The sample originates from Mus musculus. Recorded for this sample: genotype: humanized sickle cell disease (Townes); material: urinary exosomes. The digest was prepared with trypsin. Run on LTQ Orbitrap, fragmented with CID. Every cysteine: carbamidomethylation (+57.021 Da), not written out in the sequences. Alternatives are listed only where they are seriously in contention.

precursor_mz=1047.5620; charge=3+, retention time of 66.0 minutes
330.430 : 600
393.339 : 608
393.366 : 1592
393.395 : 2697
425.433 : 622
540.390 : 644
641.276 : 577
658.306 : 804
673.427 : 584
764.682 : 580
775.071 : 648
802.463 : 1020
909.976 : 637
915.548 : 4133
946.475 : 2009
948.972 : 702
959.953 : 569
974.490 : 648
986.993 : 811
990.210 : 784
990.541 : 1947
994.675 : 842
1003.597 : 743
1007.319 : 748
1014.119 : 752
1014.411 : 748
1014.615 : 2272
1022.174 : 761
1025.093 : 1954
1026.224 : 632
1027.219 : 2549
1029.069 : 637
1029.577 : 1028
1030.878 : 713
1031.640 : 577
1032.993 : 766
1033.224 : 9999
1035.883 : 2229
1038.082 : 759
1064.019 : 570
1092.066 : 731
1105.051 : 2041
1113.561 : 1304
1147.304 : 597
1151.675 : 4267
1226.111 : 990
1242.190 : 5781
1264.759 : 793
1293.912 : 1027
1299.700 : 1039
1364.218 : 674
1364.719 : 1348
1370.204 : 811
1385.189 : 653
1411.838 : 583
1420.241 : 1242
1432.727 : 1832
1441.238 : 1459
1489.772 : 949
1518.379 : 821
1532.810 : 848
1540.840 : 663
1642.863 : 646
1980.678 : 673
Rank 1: [Carbamyl]-EKIEDNGNFRLFLEQIHVLENSLVLK [0.20] or EK[Carbamyl]IEDNGNFRLFLEQIHVLENSLVLK [0.15] or another sequence or form [0.65]
Observed mass: 3139.664 Da
Annotation (top candidate):
330.430 : 600 "n/a"
393.339 : 608 "n/a"
393.366 : 1592 "n/a"
393.395 : 2697 "n/a"
425.433 : 622 "n/a"
540.390 : 644 "n/a"
641.276 : 577 "b5-NH3"
658.306 : 804 "b5"
673.427 : 584 "y6"
764.682 : 580 "n/a"
775.071 : 648 "n/a"
802.463 : 1020 "y7"
909.976 : 637 "n/a"
915.548 : 4133 "y8"
946.475 : 2009 "n/a"
948.972 : 702 "n/a"
959.953 : 569 "n/a"
974.490 : 648 "n/a"
986.993 : 811 "b16-NH3 2+"
990.210 : 784 "y25 3+"
990.541 : 1947 "y25 3+ M+1"
994.675 : 842 "n/a"
1003.597 : 743 "n/a"
1007.319 : 748 "n/a"
1014.119 : 752 "n/a"
1014.411 : 748 "n/a"
1014.615 : 2272 "y9"
1022.174 : 761 "n/a"
1025.093 : 1954 "n/a"
1026.224 : 632 "n/a"
1027.219 : 2549 "n/a"
1029.069 : 637 "n/a"
1029.577 : 1028 "n/a"
1030.878 : 713 "n/a"
1031.640 : 577 "n/a"
1032.993 : 766 "n/a"
1033.224 : 9999 "n/a"
1035.883 : 2229 "n/a"
1038.082 : 759 "n/a"
1064.019 : 570 "b17 2+"
1092.066 : 731 "n/a"
1105.051 : 2041 "b18-NH3 2+"
1113.561 : 1304 "b18 2+"
1147.304 : 597 "n/a"
1151.675 : 4267 "y10"
1226.111 : 990 "b20-NH3 2+"
1242.190 : 5781 "y21 2+"
1264.759 : 793 "y11"
1293.912 : 1027 "n/a"
1299.700 : 1039 "y22 2+"
1364.218 : 674 "y23 2+"
1364.719 : 1348 "y23 2+ M+1"
1370.204 : 811 "n/a"
1385.189 : 653 "n/a"
1411.838 : 583 "n/a"
1420.241 : 1242 "n/a"
1432.727 : 1832 "b24-NH3 2+"
1441.238 : 1459 "b24 2+"
1489.772 : 949 "n/a"
1518.379 : 821 "n/a"
1532.810 : 848 "n/a"
1540.840 : 663 "n/a"
1642.863 : 646 "n/a"
1980.678 : 673 "n/a"